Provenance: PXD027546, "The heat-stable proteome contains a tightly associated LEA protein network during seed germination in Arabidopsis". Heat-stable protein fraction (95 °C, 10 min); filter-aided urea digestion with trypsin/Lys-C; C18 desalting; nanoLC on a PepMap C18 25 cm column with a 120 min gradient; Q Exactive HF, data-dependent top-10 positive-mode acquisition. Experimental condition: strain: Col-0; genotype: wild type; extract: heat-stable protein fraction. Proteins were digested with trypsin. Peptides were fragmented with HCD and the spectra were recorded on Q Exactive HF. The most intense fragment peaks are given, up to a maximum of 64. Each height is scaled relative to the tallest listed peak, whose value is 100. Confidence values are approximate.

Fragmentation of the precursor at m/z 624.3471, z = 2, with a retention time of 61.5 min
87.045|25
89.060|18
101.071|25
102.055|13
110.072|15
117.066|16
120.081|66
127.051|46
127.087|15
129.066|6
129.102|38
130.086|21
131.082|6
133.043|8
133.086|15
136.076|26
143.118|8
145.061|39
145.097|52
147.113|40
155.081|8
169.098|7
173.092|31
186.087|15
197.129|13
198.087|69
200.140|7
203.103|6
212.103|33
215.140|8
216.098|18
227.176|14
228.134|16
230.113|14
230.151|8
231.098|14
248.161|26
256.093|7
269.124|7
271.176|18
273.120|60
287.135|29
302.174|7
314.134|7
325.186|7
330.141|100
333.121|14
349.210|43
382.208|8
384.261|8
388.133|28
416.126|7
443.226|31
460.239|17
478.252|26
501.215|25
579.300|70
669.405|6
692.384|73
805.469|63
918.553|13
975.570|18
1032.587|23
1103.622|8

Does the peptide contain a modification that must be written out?
Yes, the peptide carries carbamylation on the N-terminus.

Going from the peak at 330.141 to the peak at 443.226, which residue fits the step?
The observed gap, 113.085, agrees with the residue mass of leucine or isoleucine (L/I), 113.084.

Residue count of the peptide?
12 residues long.

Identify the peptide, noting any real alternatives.
[Carbamyl]-TAGGLLLTETTK, 90%

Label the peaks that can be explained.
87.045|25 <unassigned>
89.060|18 <unassigned>
101.071|25 <AG-28 internal>
102.055|13 <immonium E>
110.072|15 <unassigned>
117.066|16 <a(1)>
120.081|66 <unassigned>
127.051|46 <unassigned>
127.087|15 <unassigned>
129.066|6 <AG internal>
129.102|38 <y(1)-18>
130.086|21 <y(1)-17>
131.082|6 <unassigned>
133.043|8 <unassigned>
133.086|15 <unassigned>
136.076|26 <unassigned>
143.118|8 <unassigned>
145.061|39 <b(1)>
145.097|52 <unassigned>
147.113|40 <y(1)>
155.081|8 <unassigned>
169.098|7 <unassigned>
173.092|31 <unassigned>
186.087|15 <AGG internal>
197.129|13 <LT-18 internal>
198.087|69 <b(2)-18>
200.140|7 <unassigned>
203.103|6 <TT internal>
212.103|33 <unassigned>
215.140|8 <LT internal>
216.098|18 <b(2)>
227.176|14 <LL internal>
228.134|16 <GGL internal>
230.113|14 <unassigned>
230.151|8 <y(2)-18>
231.098|14 <TE internal>
248.161|26 <y(2)>
256.093|7 <unassigned>
269.124|7 <unassigned>
271.176|18 <unassigned>
273.120|60 <b(3)>
287.135|29 <unassigned>
302.174|7 <unassigned>
314.134|7 <unassigned>
325.186|7 <unassigned>
330.141|100 <b(4)>
333.121|14 <unassigned>
349.210|43 <y(3)>
382.208|8 <unassigned>
384.261|8 <unassigned>
388.133|28 <unassigned>
416.126|7 <unassigned>
443.226|31 <b(5)>
460.239|17 <y(4)-18>
478.252|26 <y(4)>
501.215|25 <unassigned>
579.300|70 <y(5)>
669.405|6 <unassigned>
692.384|73 <y(6)>
805.469|63 <y(7)>
918.553|13 <y(8)>
975.570|18 <y(9)>
1032.587|23 <y(10)>
1103.622|8 <unassigned>

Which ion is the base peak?
m/z 330.141 is b(4): the first 4 residues (TAGG), charge 1+.

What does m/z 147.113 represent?
m/z 147.113 is assigned as y(1), that is, the last residue (K), charge 1+.

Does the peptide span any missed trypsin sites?
No.